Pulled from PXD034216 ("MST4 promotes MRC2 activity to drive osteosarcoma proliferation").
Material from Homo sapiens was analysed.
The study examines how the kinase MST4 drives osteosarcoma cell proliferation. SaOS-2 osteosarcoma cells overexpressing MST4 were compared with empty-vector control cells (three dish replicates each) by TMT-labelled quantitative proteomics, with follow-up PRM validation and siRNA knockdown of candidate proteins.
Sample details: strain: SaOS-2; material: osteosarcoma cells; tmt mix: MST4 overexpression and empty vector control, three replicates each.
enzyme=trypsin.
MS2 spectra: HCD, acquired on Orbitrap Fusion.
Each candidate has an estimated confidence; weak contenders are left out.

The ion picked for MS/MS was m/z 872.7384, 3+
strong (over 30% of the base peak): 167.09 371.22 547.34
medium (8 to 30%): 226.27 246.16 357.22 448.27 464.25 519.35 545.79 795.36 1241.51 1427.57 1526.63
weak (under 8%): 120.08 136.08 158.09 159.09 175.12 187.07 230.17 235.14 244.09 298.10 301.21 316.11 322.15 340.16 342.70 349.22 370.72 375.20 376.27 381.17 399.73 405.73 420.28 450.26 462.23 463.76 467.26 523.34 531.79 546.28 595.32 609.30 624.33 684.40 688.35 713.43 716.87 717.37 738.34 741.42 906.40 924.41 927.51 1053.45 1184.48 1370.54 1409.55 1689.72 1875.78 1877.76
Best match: (tmt)-AFVH(cam)WYVGEGMEEGEFSEAR
Confidence: highly likely, 90%
Modified residues: a TMT 6/10/11-plex tag on the N-terminus and carbamidomethylation on H4
Formula: C115[13C]4H167N28[15N]O36S
Mass error: -0.8 ppm
Share of listed intensity explained: 69%
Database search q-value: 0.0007
Neutral mass: 2615.193 Da
Order not fixed by the main ion series: none
Matched peaks: 120.08 F immonium | 136.08 Y immonium | 158.09 y1-NH3 | 159.09 W immonium | 175.12 y1 | 187.07 int. GE | 230.17 whole tag | 244.09 int. GEG | 246.16 y2 | 298.10 int. EEG-H2O | 301.21 b1 | 316.11 int. EEG | 371.22 b4²⁺ | 375.20 y3 | 381.17 int. H(cam)W | 420.28 a2 | 448.27 b2 | 462.23 y4 | 464.25 b5²⁺ | 519.35 a3 | 545.79 b6²⁺ | 547.34 b3 | 595.32 b7²⁺ | 609.30 y5 | 688.35 b9²⁺ | 713.43 a4 | 716.87 b10²⁺ | 717.37 b10²⁺ 13C | 738.34 y6 | 741.42 b4 | 795.36 y7 | 906.40 y8-H2O | 924.41 y8 | 927.51 b5 | 1053.45 y9 | 1184.48 y10 | 1241.51 y11 | 1370.54 y12 | 1409.55 y13-H2O | 1427.57 y13 | 1526.63 y14 | 1689.72 y15 | 1875.78 y16